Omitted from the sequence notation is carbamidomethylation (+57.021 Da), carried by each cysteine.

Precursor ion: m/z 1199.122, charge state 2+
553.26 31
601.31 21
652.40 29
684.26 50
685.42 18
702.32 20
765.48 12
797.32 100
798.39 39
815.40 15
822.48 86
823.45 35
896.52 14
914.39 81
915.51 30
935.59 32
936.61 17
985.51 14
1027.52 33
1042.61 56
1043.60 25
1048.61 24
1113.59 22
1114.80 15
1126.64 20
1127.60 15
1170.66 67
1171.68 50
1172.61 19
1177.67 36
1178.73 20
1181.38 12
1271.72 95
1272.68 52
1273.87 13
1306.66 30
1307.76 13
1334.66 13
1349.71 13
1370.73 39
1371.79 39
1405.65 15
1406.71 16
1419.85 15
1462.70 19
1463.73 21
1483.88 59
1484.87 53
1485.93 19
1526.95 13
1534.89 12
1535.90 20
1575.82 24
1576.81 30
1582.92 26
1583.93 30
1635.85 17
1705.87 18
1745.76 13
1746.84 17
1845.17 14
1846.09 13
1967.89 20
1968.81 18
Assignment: FGLITDDTDLEELIGLVYSVGK
Assignment confidence: 99%
Lower-ranked matches: none close
Mods: none | Elemental formula: C109H173N23O37 | Calculated mass: 2396.2363 Da | Intensity explained: 28% | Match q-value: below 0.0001 | Order taken from the database: F1-D7, Y18-K22
Fragment matches: y8+ (822.48), y11+ (1177.67), y8+ isotope (823.45), y9+ (935.59), y5+ (553.26), y12+ (1306.66), y6+ (652.40), y10+ (1048.61), b14+ (1575.82), b13+ isotope (1463.73), y11+ isotope (1178.73), b13+ (1462.70), b16+ isotope (1746.84), y9+ isotope (936.61), y15+ (1635.85), y13+ (1419.85), b12+ (1349.71), b16+ (1745.76), y12+ isotope (1307.76), y7+ (765.48), y14+ (1534.89)

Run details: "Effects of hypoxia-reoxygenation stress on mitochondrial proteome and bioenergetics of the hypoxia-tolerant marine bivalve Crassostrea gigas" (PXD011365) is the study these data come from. Organism(s): Magallana gigas. Sample details: material: gill mitochondria; extract: phosphoprotein-enriched mitochondrial proteins. Protein cleavage by trypsin. MS2 resolution: low (0.5 m/z tolerance).